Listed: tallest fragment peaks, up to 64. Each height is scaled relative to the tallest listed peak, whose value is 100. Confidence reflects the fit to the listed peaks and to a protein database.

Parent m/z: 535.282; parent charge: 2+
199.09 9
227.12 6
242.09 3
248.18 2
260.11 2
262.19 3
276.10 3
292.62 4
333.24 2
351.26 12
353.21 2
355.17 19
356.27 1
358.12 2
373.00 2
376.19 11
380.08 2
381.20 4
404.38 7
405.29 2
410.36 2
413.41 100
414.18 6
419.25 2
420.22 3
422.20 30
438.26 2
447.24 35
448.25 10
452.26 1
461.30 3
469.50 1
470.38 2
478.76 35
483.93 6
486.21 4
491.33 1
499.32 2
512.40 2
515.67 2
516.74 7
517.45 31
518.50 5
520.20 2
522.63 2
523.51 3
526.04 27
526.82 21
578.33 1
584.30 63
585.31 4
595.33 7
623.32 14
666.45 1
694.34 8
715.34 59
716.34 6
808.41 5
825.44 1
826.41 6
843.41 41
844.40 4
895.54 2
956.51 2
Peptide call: LLQMHANSR, 99%
Mods: none
Bond coverage: 7 of 8
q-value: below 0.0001
Protein's organism: Staphylococcus aureus
Neutral mass: 1068.549 Da
Order taken from the database: S8-R9
Peak labels: 199.09 is a2; 227.12 is b2; 262.19 is y2; 292.62 is y5 2+; 355.17 is b3; 356.27 is b3 13C; 376.19 is y3; 413.41 is y7-H2O 2+; 422.20 is y7 2+; 447.24 is y4; 448.25 is y4 13C; 478.76 is y8 2+; 486.21 is b4; 526.04 is parent-H2O 2+; 584.30 is y5; 585.31 is y5 13C; 595.33 is a5; 623.32 is b5; 694.34 is b6; 715.34 is y6; 716.34 is y6 13C; 808.41 is b7; 826.41 is y7-NH3; 843.41 is y7; 844.40 is y7 13C

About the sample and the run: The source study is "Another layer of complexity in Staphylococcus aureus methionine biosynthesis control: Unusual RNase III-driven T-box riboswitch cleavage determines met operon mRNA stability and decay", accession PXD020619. Organism of origin: Staphylococcus aureus subsp. aureus str. Newman. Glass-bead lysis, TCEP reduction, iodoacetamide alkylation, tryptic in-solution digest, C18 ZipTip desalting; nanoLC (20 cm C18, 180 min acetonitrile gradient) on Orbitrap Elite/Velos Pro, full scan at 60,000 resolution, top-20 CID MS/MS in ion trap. Peptides were produced with trypsin as the protease. Frag. method: CID. Expect fragment mass errors of up to 0.5 m/z.